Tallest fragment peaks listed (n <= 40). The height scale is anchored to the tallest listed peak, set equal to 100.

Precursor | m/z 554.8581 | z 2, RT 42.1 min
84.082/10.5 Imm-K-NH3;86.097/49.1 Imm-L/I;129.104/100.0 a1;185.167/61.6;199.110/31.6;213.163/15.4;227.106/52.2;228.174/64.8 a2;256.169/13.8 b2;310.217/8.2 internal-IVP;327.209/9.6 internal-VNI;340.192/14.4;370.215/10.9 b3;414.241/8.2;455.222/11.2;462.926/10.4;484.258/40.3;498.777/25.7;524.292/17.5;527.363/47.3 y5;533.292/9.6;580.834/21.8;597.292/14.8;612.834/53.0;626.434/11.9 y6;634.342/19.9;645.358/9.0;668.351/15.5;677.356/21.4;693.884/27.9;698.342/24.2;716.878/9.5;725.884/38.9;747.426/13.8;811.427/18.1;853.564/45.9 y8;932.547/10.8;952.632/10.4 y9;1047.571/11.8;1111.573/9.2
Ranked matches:
1) (cam)-VVNIVPVIAK	75%
Precursor neutral mass: 1107.702 Da

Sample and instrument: Species: Mus musculus. The digesting enzyme was trypsin. Which instrument and fragmentation? Orbitrap Eclipse and HCD.